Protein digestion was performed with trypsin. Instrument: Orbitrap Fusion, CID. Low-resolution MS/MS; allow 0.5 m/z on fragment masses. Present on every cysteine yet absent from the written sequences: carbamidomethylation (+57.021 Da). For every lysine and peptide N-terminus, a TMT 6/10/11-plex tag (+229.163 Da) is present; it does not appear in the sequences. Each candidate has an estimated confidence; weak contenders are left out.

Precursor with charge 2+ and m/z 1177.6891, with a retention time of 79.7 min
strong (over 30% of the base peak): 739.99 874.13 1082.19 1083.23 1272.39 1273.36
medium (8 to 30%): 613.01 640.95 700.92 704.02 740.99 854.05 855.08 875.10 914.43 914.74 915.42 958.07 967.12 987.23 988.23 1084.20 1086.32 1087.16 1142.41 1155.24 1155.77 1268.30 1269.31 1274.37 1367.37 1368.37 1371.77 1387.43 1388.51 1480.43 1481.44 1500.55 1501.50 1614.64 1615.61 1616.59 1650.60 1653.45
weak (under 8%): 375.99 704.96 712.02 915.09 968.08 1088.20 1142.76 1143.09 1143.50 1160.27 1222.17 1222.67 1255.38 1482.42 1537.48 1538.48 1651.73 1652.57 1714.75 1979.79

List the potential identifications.
#1 SGGPLVNLDGEVIGINTLK: 99%

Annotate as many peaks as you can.
m/z 375.99: y1
m/z 613.01: a5
m/z 640.95: b5
m/z 704.02: y4
m/z 704.96: y4 isotope
m/z 712.02: a6
m/z 739.99: b6
m/z 740.99: b6 isotope
m/z 854.05: b7
m/z 855.08: b7 isotope
m/z 874.13: y6
m/z 875.10: y6 isotope
m/z 967.12: b8
m/z 968.08: b8 isotope
m/z 987.23: y7
m/z 988.23: y7 isotope
m/z 1082.19: b9
m/z 1083.23: b9 isotope
m/z 1086.32: y8
m/z 1255.38: y10-NH3
m/z 1268.30: b11
m/z 1269.31: b11 isotope
m/z 1272.39: y10
m/z 1273.36: y10 isotope
m/z 1367.37: b12
m/z 1368.37: b12 isotope
m/z 1387.43: y11
m/z 1388.51: y11 isotope
m/z 1480.43: b13
m/z 1481.44: b13 isotope
m/z 1500.55: y12
m/z 1501.50: y12 isotope
m/z 1537.48: b14
m/z 1538.48: b14 isotope
m/z 1614.64: y13
m/z 1615.61: y13 isotope
m/z 1650.60: b15
m/z 1651.73: b15 isotope

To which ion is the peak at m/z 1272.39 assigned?
mz=1272.39; ion=y10; description=the last 10 residues (GEVIGINTLK), charge 1+